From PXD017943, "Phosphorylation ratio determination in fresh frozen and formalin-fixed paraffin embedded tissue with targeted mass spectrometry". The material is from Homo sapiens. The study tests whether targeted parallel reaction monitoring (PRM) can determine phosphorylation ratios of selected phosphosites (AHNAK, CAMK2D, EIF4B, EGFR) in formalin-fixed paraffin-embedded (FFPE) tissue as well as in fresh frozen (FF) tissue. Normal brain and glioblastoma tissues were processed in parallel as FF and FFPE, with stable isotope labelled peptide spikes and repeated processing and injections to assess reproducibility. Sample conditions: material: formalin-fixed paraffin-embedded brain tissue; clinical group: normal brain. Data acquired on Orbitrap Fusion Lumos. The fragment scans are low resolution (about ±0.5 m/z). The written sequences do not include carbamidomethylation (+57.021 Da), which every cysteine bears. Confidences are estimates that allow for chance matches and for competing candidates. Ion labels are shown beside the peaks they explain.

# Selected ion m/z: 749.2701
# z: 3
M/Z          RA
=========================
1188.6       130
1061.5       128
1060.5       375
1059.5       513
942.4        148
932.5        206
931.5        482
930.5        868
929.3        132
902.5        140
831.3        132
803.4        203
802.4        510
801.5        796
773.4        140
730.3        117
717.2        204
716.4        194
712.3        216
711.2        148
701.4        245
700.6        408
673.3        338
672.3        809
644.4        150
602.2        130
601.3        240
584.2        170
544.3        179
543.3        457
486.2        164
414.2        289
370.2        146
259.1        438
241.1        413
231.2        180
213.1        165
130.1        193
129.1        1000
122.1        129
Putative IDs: no reliable match
Neutral mass: 2244.788 Da